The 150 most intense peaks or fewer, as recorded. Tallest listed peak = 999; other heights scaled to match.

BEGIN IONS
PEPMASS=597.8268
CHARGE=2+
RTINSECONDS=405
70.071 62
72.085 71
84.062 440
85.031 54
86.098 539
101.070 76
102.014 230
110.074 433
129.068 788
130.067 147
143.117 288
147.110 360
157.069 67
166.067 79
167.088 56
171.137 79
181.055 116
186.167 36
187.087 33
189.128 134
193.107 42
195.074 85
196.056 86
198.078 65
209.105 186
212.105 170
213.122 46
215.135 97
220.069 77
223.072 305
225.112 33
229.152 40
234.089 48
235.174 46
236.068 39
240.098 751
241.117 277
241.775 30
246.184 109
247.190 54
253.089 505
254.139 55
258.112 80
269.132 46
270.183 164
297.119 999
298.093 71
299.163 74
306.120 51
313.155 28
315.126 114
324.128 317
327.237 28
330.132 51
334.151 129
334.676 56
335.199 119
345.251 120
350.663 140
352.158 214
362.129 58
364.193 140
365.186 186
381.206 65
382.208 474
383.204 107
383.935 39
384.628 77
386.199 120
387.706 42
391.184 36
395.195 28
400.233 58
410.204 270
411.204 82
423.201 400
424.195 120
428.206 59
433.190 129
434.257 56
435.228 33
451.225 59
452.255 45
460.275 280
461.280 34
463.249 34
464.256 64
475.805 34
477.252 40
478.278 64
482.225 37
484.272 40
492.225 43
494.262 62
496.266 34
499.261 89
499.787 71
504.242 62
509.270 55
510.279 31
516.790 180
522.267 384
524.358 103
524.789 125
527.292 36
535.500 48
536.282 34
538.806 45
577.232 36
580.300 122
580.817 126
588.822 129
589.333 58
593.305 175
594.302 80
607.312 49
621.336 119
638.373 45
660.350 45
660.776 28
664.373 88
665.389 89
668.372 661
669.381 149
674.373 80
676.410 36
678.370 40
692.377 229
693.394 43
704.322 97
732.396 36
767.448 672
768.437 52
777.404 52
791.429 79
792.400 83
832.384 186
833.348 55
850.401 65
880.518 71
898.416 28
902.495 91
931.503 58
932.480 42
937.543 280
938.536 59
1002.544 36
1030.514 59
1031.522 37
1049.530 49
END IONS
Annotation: 147.110 y1 +K, 246.184 y2 +V, 345.251 y3 +V, 460.275 y4 +D, 299.163 y5²⁺ +H, 668.372 y6 +A, 334.676 y6²⁺, 767.448 y7 +V, 880.518 y8 +I, 937.543 y9 +G, 258.112 b2 +EQ, 315.126 b3 +G, 428.206 b4 +I, 527.292 b5 +V, 850.401 b8 +AHD, 524.789 b10²⁺ +VV, 229.152 y2-NH3, 327.237 y3-H2O, 240.098 b2-H2O, 297.119 b3-H2O, 298.093 b3-NH3, 410.204 b4-H2O, 509.270 b5-H2O, 580.300 b6-H2O, 832.384 b8-H2O, 833.348 b8-NH3, 932.480 b9-NH3, 1030.514 b10-H2O, 588.822 parent-H2O²⁺, 589.333 parent-NH3²⁺, 270.183 int(GIV), 324.128 int(AHD), 352.158 int(HDV), 423.201 int(VAHD), 451.225 int(HDVV), 86.098 imm(L/I), 101.070 imm(Q), 110.074 imm(H), 411.204 b4-H2O M+1, 461.280 y4 M+1, 510.279 b5-H2O M+1, 669.381 y6 M+1, 938.536 y9 M+1, 1031.522 b10-H2O M+1
Top candidate: EQGIVAHDVVK, 0.99
Elemental formula: C52H87N15O17 | Monoisotopic mass: 1193.6404 Da | Matched intensity: 45% | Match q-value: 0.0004 | Taxon: Apis mellifera | Specificity: one end was not made by the enzyme | Order taken from the database: E1-Q2

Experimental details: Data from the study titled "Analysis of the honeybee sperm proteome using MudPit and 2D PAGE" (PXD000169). The analysed material came from Apis mellifera. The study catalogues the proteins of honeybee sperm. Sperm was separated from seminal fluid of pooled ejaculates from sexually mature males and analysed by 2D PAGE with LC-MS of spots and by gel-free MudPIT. Semen from mature males pooled, sperm pelleted by repeated centrifugation in Hayes solution; trypsin digestion; MudPIT: strong cation exchange then C18 reverse-phase HPLC on Agilent QTOF; 2D PAGE spots on C18 with Agilent ion trap. Sample details: material: sperm; time: adult male, 2-3 weeks after emergence; method: MudPIT, strong cation exchange then C18, Agilent QTOF. enzyme=trypsin.